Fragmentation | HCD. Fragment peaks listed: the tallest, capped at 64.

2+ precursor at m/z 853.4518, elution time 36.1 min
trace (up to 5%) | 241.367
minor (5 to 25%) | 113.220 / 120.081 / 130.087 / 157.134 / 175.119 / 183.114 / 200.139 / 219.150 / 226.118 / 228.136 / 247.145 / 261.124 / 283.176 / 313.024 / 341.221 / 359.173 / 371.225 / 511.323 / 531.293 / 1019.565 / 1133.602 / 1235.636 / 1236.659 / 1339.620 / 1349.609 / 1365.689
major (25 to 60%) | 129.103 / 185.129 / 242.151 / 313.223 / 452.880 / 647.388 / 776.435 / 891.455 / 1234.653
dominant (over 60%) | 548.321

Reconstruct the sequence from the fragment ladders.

A precursor at m/z 853.4518 with charge 2+ means a neutral mass of 1704.889 Da.

y series, read from the C-terminus, starting from water plus a proton (19.018):
y1 175.119: +156.101 = R
y(n) 548.321: +373.202 = unidentified residues
y(n) 647.388: +99.067 = V
y(n) 776.435: +129.047 = E
y(n) 891.455: +115.020 = D
y(n) 1019.565: +128.110 = K
y(n) 1133.602: +114.037 = N
y(n) 1234.653: +101.051 = T
y(n) 1365.689: +131.036 = M
From the last y ion to the whole peptide (MH+): 340.21 = unidentified residues

b series read N-terminus first; origin at a proton (1.007):
b2 185.129: +184.122 = maybe A + L/I; order not shown
b3 242.151: +57.022 = G
b4 341.221: +99.070 = V

Partial sequence: {184.122}GVMTNKDEV{373.202}R.

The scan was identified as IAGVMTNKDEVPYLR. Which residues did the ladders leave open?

184.122: IA, 184.121 by calculation
373.202: PYL, 373.200 by calculation
Calculated mass 1704.887 Da; observed 1704.889 Da.

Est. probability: 0.99
Marked peaks:
y1	175.12
y4	548.32
y5	647.39
y6	776.44
y7	891.46
y8	1019.57
y9	1133.60
y10	1234.65
y11	1365.69
b2	185.13
b3	242.15
b4	341.22
y4-NH3	531.29
a2	157.13
a4	313.22
internal AGV	228.14
internal PY	261.12
internal AGVM	359.17